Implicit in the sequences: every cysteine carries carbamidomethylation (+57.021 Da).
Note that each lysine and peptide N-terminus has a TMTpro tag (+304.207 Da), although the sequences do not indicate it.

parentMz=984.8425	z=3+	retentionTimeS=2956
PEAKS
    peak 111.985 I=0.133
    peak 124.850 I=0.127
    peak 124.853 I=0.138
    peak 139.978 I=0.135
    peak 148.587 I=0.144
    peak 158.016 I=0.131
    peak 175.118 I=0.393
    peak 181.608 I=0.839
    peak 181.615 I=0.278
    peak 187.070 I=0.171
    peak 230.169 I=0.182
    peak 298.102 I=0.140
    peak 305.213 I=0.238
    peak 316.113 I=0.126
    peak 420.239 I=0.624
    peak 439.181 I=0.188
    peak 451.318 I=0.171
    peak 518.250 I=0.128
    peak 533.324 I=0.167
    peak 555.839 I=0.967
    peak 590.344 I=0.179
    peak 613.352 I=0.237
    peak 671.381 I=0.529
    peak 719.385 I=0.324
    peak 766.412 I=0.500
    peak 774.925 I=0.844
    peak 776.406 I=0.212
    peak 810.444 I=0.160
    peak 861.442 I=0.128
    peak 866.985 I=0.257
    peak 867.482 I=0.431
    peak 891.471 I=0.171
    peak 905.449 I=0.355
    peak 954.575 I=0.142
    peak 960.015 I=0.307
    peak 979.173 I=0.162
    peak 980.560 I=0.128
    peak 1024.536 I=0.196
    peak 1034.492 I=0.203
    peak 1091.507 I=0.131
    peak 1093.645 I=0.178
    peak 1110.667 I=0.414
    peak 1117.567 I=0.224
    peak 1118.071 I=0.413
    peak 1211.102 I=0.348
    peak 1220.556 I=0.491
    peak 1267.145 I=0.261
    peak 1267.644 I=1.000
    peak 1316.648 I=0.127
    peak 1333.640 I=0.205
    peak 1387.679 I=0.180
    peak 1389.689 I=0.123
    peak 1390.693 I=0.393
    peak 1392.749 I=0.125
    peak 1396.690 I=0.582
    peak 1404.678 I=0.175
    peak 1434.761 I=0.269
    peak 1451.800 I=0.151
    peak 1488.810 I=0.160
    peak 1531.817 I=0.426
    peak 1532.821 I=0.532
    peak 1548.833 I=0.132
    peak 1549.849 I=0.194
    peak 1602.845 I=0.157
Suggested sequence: DLGEGEEGELAPPEDLLGRPQALSR, probability 0.99
Modified residues: only the fixed ones
Formula: C120[13C]7H207N33[15N]2O45
Monoisotopic mass: 2951.5161 Da
Precursor error: -3.5 ppm
Bonds covered: 16 of 24
Protein match: Reticulophagy regulator 2 (RETREG2, Q8NC44)
Protein positions: 356-380
Taxon: Homo sapiens
Measured neutral mass: 2951.506 Da
Fragment annotation:
ion	m/z
y1	175.118
y6	671.381
y10	1110.667
y10(2+)	555.839
y11(2+)	613.352
y13	1451.800
y14	1548.833
y14(2+)	774.925
y15(2+)	810.444
y16(2+)	866.985
y18(2+)	960.015
y19(2+)	1024.536
y21(2+)	1117.567
y24(2+)	1267.145
b1	420.239
b2	533.324
b3	590.344
b4	719.385
b5	776.406
b6	905.449
b7	1034.492
b8	1091.507
b9	1220.556
b10	1333.640
b11	1404.678
y8-NH3	867.482
y9-NH3	980.560
y10-NH3	1093.645
y13-NH3	1434.761
y14-NH3	1531.817
y14-NH3(2+)	766.412
y15-NH3	1602.845
p-NH3(3+)	979.173
int GE	187.070
int EGE-H2O	298.102
int EGE	316.113
int PPED	439.181
intact tag	305.213
y21(2+) isotope	1118.071
y14-NH3 isotope	1532.821
y14 isotope	1549.849

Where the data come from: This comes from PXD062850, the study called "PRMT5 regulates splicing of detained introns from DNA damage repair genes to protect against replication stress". Origin (species): Homo sapiens. Proteins were cut into peptides with trypsin. Precursors were fragmented using HCD; instrument: Orbitrap Eclipse.